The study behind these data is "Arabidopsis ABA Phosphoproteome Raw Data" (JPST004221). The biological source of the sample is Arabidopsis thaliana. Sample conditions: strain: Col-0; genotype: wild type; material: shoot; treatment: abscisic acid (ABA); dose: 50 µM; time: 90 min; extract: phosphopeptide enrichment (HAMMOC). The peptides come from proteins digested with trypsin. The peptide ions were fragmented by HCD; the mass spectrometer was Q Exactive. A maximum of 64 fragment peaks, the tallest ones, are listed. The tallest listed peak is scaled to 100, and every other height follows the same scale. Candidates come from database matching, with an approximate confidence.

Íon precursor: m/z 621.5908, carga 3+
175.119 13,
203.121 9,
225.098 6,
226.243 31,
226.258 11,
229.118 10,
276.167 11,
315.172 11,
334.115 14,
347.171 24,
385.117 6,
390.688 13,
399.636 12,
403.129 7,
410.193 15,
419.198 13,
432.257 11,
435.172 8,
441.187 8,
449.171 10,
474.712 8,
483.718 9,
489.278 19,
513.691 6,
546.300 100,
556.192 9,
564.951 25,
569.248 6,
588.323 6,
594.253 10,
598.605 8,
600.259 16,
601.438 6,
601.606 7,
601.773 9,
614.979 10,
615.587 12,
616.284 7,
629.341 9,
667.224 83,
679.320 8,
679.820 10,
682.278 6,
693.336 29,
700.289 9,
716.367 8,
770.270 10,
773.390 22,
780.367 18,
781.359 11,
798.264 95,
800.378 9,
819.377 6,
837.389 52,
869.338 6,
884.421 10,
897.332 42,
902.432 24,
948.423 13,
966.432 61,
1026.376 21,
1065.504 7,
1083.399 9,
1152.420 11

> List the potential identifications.
HSS(+79.97)FQMVEGSM(+15.99)GGGVTR
Posterior probability: 0.90
Alternatives: HS(+79.97)SFQMVEGSM(+15.99)GGGVTR (confidence 0.10)
Positional isomers that this scan does not fully resolve.

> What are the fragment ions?
y1 175.119; b2 225.098; int VE 229.118; y2 276.167; y7-64^2 315.172; b5^2 334.115; y7^2 347.171; y8^2 390.688; b6^2 399.636; y9-18^2 410.193; y9^2 419.198; y4 432.257; b4-98 441.187; b7^2 449.171; y10-18^2 474.712; y10^2 483.718; y5 489.278; b8^2 513.691; y6 546.300; b5-98 569.248; p-64^3 600.259; p-18^3 615.587; y7-64 629.341; b5 667.224; y7 693.336; b6-98 700.289; y8-64 716.367; a6 770.270; y9-64 773.390; y8 780.367; b6 798.264; y9-18 819.377; y9 837.389; a7 869.338; b7 897.332; y10-64 902.432; y10-18 948.423; y10 966.432; b8 1026.376; y11 1065.504; b9 1083.399; b10-18 1152.420

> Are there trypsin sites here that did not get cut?
No, none.

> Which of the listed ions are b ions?
b2, b5, b6, b7, b8 and b9.

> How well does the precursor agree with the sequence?
Calculated m/z 621.5902 implies an error of +0.9 ppm.